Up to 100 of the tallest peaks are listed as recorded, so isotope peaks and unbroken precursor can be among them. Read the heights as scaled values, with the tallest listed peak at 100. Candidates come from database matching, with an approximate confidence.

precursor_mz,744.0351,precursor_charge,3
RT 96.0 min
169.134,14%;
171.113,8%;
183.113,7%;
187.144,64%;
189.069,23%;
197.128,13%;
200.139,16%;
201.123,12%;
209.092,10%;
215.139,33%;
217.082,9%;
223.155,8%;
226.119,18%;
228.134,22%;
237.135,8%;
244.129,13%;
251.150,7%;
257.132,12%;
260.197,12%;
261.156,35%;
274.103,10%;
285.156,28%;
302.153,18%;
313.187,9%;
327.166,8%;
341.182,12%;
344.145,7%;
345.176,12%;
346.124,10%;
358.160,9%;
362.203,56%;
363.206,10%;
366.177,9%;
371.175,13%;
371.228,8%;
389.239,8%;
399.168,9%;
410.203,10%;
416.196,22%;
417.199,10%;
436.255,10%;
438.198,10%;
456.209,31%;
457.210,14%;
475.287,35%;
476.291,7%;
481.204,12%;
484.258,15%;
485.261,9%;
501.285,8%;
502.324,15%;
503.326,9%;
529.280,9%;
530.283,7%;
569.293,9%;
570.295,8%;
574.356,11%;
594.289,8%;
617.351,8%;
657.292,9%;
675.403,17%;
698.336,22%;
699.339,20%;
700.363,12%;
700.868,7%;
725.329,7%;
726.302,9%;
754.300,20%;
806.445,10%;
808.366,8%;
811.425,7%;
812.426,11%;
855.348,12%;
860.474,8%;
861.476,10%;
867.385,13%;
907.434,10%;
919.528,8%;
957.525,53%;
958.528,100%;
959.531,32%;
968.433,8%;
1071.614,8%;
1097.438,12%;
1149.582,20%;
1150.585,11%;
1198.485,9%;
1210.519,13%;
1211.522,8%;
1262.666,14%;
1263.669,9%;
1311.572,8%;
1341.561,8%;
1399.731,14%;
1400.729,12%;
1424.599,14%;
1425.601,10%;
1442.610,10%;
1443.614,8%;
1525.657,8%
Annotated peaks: {"261.156": "y2", "362.203": "y3", "475.287": "y4", "574.356": "y5", "675.403": "y6", "806.445": "y7", "919.528": "y8", "1149.582": "y10", "1262.666": "y11", "1399.731": "y12", "700.363": "y12++", "215.139": "b2", "968.433": "b9", "1311.572": "b12", "244.129": "y2-NH3", "345.176": "y3-NH3", "197.128": "b2-H2O", "456.209": "b5-H2O", "187.144": "a2", "274.103": "int. TGD", "344.145": "int. IDD", "346.124": "int. SEE", "358.160": "int. EEV", "366.177": "int. EVH", "481.204": "int. HIDD", "363.206": "y3 isotope", "457.210": "b5-H2O isotope", "476.291": "y4 isotope", "700.868": "y12++ isotope", "1150.585": "y10 isotope", "1263.669": "y11 isotope", "1400.729": "y12 isotope"}
First choice: LTGDSEEVHIDDLMTVITNK
How sure: very strong
Bonds covered: 11 of 19
Measured neutral mass: 2229.083 Da

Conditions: The biological material was derived from Staphylococcus aureus. Sample details: strain: SA191REV (sequence type 239); material: cells; medium: LB. Peptides were generated by digestion with trypsin. Data acquired on Q Exactive HF.